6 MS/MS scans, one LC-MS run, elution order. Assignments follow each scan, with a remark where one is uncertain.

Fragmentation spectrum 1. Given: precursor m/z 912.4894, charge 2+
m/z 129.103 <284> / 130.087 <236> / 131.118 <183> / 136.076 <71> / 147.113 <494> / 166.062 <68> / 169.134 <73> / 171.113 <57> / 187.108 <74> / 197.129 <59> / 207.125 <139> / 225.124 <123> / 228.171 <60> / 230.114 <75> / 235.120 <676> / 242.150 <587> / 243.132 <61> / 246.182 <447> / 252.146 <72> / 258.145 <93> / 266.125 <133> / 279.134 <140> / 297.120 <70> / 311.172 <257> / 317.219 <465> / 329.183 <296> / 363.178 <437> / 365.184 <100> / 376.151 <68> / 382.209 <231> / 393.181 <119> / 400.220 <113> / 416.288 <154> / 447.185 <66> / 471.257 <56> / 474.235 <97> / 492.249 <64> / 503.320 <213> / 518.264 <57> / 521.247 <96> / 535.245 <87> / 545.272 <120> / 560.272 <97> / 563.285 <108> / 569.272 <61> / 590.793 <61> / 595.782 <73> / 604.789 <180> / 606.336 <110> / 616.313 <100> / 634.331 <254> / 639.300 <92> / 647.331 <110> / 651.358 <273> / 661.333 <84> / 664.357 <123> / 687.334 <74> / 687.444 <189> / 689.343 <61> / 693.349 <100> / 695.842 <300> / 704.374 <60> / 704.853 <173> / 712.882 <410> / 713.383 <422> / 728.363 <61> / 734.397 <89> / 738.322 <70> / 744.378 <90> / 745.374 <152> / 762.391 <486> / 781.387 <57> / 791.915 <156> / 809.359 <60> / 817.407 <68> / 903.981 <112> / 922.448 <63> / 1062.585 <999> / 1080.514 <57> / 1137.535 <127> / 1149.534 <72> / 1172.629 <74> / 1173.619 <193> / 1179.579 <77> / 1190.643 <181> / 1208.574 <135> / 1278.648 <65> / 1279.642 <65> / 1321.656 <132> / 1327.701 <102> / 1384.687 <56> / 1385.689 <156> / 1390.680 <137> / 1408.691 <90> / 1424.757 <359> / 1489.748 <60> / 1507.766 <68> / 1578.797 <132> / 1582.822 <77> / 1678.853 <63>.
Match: not identified
Neutral mass: 1822.964 Da

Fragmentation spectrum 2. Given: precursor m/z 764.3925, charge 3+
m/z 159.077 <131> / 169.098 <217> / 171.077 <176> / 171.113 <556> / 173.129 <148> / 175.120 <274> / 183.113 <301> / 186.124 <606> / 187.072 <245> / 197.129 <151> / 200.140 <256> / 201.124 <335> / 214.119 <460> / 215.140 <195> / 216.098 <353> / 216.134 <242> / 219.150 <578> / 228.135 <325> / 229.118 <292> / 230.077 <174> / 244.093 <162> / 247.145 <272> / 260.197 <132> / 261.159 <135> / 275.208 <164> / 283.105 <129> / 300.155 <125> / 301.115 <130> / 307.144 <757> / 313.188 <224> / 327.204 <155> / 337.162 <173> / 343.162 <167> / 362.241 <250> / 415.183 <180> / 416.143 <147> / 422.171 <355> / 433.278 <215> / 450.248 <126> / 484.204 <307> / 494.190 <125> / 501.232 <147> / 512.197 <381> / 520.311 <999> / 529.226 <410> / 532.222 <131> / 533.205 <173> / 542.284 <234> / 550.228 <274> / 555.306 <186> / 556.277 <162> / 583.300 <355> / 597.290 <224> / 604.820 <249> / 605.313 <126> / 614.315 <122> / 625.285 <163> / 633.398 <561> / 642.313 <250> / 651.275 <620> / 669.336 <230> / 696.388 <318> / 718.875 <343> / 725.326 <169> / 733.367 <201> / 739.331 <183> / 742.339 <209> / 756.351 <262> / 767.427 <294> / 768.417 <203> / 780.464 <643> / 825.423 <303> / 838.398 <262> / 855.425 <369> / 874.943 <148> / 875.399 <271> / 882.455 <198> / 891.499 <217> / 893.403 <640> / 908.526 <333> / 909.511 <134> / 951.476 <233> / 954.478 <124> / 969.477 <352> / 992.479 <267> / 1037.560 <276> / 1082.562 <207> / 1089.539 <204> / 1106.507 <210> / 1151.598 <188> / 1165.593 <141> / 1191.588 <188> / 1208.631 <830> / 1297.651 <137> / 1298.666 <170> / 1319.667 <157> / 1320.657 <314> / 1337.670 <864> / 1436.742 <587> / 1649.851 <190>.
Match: FVAQHIADSLTNVELTQDC[+57.0215]K as its M+2 isotope (probable)
Monoisotopic mass: 2288.1107 Da
Matched intensity: 28%
Neutral mass: 2290.156 Da (M+2 peak)
What each peak is: 219.150: a2, 247.145: b2, 300.155: internal IAD, 307.144: y2, 337.162: internal AQH, 343.162: internal NVE, 422.171: y3, 450.248: internal AQHI, 532.222: y4-H2O, 533.205: y4-NH3, 550.228: y4, 555.306: a5, 583.300: b5, 651.275: y5, 696.388: b6, 767.427: b7, 875.399: y7-H2O, 882.455: b8, 893.403: y7, 951.476: b9-H2O, 969.477: b9, 992.479: y8, 1082.562: b10, 1106.507: y9, 1165.593: b11-H2O, 1297.651: b12, 1320.657: y11

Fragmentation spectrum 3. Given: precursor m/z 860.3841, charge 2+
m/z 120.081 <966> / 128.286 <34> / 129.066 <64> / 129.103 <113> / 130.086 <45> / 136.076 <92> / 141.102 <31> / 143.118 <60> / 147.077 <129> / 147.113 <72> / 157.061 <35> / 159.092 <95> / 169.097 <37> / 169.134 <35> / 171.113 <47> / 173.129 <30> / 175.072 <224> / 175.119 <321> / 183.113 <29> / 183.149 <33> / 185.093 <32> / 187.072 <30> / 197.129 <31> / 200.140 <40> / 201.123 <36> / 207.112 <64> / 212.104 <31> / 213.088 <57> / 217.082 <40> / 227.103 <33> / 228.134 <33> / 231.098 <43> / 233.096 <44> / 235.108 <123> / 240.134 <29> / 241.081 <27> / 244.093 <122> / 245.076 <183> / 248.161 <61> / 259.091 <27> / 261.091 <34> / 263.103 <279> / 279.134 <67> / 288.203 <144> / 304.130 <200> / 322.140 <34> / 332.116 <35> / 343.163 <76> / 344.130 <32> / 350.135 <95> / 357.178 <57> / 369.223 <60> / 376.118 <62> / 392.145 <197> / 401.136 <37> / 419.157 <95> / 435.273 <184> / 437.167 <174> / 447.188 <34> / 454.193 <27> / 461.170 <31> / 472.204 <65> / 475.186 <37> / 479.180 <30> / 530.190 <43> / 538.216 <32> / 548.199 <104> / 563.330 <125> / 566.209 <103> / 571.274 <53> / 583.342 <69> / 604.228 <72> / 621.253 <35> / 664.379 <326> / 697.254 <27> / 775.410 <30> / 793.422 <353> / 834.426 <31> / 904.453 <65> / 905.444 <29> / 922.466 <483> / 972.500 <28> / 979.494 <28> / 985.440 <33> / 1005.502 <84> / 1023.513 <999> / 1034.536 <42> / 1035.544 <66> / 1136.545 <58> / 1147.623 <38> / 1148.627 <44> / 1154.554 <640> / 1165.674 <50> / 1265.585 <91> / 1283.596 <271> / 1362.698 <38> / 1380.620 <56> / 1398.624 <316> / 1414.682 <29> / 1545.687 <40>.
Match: no peptide assigned
Neutral mass: 1718.754 Da

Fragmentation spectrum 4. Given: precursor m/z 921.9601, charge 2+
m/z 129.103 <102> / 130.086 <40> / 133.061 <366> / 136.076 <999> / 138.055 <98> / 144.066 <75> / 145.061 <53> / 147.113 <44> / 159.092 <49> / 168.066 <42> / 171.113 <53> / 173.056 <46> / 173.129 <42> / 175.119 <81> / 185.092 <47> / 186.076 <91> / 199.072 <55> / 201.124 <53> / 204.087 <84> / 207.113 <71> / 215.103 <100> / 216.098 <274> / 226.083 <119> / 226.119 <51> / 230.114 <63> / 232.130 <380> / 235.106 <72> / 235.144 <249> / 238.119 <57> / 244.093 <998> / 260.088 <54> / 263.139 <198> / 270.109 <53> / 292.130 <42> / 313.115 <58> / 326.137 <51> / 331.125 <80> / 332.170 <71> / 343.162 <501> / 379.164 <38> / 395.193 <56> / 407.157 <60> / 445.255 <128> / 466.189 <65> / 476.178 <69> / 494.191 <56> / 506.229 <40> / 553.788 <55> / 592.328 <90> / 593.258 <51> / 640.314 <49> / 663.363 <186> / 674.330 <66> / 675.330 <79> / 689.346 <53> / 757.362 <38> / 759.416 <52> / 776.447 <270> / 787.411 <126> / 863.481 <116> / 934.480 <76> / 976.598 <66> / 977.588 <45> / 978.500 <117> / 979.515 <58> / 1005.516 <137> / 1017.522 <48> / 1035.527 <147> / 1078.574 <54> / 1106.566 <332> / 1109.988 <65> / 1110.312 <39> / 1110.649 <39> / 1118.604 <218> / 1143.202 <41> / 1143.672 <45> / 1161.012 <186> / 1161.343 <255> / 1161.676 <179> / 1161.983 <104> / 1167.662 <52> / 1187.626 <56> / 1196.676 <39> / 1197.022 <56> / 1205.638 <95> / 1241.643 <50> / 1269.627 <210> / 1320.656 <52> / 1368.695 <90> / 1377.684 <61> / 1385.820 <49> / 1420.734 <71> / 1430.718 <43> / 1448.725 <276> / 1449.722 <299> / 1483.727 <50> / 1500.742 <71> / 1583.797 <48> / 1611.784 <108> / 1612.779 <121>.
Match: NEVPPHIFAISDGAYVN (confident)
Monoisotopic mass: 1841.8948 Da
Matched intensity: 62%
Neutral mass: 1841.906 Da
Cleavage: one end was not made by the enzyme
What each peak is: 133.061: y1, 136.076: imm. Y, 145.061: internal DG-CO, 173.056: internal DG, 173.129: internal IS-CO, 201.124: internal IS, 215.103: y2-NH3, 216.098: a2, 226.083: b2-H2O, 232.130: y2, 235.144: internal YV-CO, 244.093: b2, 260.088: internal SDG, 263.139: internal YV, 292.130: internal GAY, 326.137: b3-NH3, 331.125: internal SDGA, 332.170: internal PPH, 343.162: b3, 395.193: y3, 407.157: internal DGAY, 445.255: internal PPHI, 506.229: y5-NH3, 592.328: internal PPHIF, 663.363: internal PPHIFA, 674.330: b6, 689.346: b13^2, 759.416: a7, 787.411: b7, 934.480: b8, 1005.516: b9, 1118.604: b10, 1187.626: b11-H2O, 1205.638: b11, 1320.656: b12, 1377.684: b13, 1420.734: a14, 1430.718: b14-H2O, 1448.725: b14, 1449.722: b14+i, 1483.727: y14-NH3, 1500.742: y14, 1583.797: a15, 1611.784: b15, 1612.779: b15+i

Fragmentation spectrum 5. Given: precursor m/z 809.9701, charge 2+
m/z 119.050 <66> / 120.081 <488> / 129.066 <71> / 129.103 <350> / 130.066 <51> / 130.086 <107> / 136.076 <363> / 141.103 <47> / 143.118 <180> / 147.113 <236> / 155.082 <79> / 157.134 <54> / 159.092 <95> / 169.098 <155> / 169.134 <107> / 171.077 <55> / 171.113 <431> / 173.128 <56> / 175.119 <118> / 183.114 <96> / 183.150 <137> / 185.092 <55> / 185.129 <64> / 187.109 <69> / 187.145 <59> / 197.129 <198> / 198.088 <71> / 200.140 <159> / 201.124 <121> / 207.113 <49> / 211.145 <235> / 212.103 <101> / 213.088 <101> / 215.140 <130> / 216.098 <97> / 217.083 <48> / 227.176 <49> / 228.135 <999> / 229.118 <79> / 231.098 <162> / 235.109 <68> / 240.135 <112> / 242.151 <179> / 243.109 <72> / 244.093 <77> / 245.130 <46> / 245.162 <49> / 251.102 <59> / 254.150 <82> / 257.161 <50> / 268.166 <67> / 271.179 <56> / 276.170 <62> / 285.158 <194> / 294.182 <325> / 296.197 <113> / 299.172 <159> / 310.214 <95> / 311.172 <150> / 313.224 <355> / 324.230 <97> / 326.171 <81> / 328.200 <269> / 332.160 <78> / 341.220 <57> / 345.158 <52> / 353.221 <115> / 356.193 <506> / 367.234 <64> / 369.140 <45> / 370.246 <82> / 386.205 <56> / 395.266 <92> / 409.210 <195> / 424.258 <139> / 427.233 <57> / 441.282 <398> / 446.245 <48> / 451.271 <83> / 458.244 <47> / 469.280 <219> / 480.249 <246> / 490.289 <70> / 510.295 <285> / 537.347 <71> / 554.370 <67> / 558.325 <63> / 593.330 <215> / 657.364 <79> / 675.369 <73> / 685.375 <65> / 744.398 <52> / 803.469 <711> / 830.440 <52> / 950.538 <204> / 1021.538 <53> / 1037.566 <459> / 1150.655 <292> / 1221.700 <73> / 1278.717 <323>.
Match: IGNK[+42.0470]VAFYKSAGPPK (probable)
Monoisotopic mass: 1617.9243 Da
Matched intensity: 28%
Neutral mass: 1617.926 Da
What each peak is: 120.081: imm. F, 129.103: y1-H2O, 130.086: y1-NH3, 136.076: imm. Y, 143.118: a2, 147.113: y1, 171.113: b2, 198.088: internal SAG-H2O, 216.098: internal SAG, 257.161: a3, 285.158: b3, 341.220: y3, 441.282: internal GNK[+42.0470]V, 469.280: y5, 537.347: b5-NH3, 554.370: b5, 830.440: y8-NH3, 1150.655: b10, 1221.700: b11, 1278.717: b12

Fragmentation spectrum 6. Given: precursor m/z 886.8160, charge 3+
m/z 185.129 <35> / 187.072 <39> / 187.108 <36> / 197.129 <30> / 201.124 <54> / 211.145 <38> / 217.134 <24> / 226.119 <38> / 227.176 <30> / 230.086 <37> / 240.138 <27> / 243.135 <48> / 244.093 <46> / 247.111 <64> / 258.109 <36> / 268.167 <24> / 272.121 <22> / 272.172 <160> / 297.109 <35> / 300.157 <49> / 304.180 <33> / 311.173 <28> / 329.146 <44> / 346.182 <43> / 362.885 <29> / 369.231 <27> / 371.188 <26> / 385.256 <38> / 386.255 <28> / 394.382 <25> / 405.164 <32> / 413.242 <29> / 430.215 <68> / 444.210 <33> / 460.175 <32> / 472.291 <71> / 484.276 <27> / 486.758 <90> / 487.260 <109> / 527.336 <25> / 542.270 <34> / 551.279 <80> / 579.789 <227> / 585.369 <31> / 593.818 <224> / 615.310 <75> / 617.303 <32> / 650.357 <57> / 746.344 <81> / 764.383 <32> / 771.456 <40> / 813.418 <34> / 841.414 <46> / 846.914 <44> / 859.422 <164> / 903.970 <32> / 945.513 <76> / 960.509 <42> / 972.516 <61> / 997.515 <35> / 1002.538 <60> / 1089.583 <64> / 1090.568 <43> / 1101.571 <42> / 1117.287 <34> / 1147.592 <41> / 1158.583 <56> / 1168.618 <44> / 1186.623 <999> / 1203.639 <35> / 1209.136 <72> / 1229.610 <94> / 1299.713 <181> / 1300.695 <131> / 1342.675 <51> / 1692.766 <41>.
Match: no reliable match
Neutral mass: 2657.426 Da

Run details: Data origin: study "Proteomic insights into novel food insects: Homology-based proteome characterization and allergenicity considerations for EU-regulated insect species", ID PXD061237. Experimental condition: material: dried whole insect powder. Proteins were proteolysed with trypsin. What were the spectra measured on? Q Exactive HF.